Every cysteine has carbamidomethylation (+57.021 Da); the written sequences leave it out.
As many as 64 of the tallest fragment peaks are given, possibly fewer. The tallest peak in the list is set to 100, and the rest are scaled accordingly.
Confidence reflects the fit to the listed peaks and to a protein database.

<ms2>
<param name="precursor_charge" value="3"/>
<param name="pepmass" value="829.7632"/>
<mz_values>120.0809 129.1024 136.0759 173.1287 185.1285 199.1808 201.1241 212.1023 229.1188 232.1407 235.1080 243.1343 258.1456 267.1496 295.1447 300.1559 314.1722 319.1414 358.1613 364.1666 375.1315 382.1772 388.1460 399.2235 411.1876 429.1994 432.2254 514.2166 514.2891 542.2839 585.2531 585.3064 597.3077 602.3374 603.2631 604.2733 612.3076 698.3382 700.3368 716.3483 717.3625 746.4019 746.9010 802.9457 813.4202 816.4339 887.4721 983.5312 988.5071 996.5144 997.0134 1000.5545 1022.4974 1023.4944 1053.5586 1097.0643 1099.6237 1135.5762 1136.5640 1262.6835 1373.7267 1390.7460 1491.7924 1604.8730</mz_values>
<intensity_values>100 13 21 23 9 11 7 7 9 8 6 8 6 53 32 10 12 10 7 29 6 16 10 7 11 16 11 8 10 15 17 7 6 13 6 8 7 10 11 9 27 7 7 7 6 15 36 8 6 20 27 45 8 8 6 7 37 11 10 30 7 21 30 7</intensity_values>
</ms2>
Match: FFSIGTNDLTQYVLAVDRGNQK with an M+1 precursor 0.85 / anything else 0.15
PTMs: none
Formula: C111H172N30O35
Calculated mass: 2485.2601 Da
Intensity explained: 72%
Backbone bonds with an ion: 13 of 21
Neutral mass: 2486.268 Da (M+1 peak)
Order taken from the database: G5-D8, R18-K22
Fragment annotation:
y5	602.34
y6	717.36
y7	816.43
y8	887.47
y9	1000.55
y10	1099.62
y11	1262.68
y12	1390.75
y13	1491.79
y13++	746.40
y14	1604.87
y14++	802.95
y18++	996.51
b2	295.14
b3	382.18
y1-H2O	129.10
y2-NH3	258.15
y5-NH3	585.31
y6-NH3	700.34
y9-NH3	983.53
y12-NH3	1373.73
b3-H2O	364.17
a2	267.15
int. SI-CO	173.13
int. LA	185.13
int. SI	201.12
int. DL	229.12
int. FS	235.11
int. GTND	388.15
int. LAVD	399.22
immonium F	120.08
immonium Y	136.08
y13++ 13C	746.90
y18++ 13C	997.01

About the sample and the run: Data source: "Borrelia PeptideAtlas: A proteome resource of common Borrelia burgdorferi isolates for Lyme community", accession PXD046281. Sample origin: Borreliella burgdorferi. Sample details: run type: fraction series; strain: B31-5A4; extract: total proteome, high pH reversed-phase fractionation; fraction: fraction 13.